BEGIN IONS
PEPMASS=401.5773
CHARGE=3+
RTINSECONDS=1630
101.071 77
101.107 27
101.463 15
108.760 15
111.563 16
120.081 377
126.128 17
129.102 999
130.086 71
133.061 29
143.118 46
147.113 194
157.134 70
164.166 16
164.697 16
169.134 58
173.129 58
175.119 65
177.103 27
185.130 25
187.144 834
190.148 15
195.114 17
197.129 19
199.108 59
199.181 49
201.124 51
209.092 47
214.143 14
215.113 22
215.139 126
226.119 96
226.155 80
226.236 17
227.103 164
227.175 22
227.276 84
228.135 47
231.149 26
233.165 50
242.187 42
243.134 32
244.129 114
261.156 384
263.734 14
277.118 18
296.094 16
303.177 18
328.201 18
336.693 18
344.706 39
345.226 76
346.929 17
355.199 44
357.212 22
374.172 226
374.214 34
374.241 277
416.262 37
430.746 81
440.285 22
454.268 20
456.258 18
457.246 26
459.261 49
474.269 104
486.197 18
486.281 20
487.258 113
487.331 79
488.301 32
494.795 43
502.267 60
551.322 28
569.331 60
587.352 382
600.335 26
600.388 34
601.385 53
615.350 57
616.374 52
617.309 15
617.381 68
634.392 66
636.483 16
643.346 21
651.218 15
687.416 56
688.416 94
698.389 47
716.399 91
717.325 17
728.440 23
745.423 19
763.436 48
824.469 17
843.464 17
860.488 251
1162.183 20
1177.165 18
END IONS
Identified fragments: immonium K (101.107) | immonium F (120.081) | y1-H2O (129.102) | y1-NH3 (130.086) | y1 (147.113) | a2 (187.144) | b2-H2O (197.129) | internal PE-CO (199.108) | internal II-CO (199.181) | internal PE-H2O (209.092) | b2 (215.139) | internal KP (226.155) | internal PE (227.103) | internal II (227.175) | internal IN (228.135) | internal LK (242.187) | y2-NH3 (244.129) | y2 (261.156) | internal EF (277.118) | internal KPE (355.199) | y3-NH3 (357.212) | internal PEF (374.172) | y3 (374.241) | y7²⁺ (430.746) | b4 (440.285) | y8-NH3²⁺ (486.281) | internal PEFI (487.258) | y8²⁺ (494.795) | internal KPEF (502.267) | b5-H2O (551.322) | b5 (569.331) | y5 (634.392) | b6-H2O (698.389) | b6 (716.399) | y6-H2O (745.423) | y6 (763.436) | y7-NH3 (843.464) | y7 (860.488)
Interpretation: TLKPEFIINK
Conf.: 0.99
Competing matches: none found
Modifications: none
Chemical formula: C57H95N13O15
Theoretical neutral mass: 1201.7071 Da
Matched intensity: 67%
Bond coverage: 8 of 9
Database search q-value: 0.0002
Neutral mass: 1201.710 Da

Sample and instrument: Protease for the digest: trypsin. For these spectra the fragmentation method was HCD.